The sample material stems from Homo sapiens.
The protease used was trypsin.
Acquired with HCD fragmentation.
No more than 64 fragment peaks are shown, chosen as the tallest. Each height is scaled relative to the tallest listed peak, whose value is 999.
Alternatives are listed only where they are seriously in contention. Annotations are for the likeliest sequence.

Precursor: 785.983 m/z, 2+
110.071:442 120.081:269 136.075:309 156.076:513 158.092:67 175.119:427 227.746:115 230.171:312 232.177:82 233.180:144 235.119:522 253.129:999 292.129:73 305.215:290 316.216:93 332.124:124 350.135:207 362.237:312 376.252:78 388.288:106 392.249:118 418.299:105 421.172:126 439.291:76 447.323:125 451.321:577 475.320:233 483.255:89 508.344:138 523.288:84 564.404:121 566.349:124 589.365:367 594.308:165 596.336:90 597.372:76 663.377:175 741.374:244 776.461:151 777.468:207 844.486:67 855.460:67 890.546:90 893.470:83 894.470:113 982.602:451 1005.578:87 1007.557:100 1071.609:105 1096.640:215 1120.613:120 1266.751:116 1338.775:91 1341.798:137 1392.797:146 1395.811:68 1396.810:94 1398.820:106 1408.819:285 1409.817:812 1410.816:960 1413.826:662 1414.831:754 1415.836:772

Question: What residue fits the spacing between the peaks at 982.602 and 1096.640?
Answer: The peaks are 114.038 apart, matching asparagine (N) with residue mass 114.043.

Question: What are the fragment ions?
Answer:
ion	m/z
y1 +R	175.119
y9	982.602
y10 +N	1096.640
b1 +[TMTpro]-G	362.237
b2 +L	475.320
b3 +N	589.365
b6 +PGT	844.486
b8 +LN	1071.609
y1-17	158.092
y5-17	597.372
a2	447.323
parent-17^2+	777.468
tag ion	305.215

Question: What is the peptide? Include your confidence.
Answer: [TMTpro]-GLNPGTLNILVR
Conf.: 99%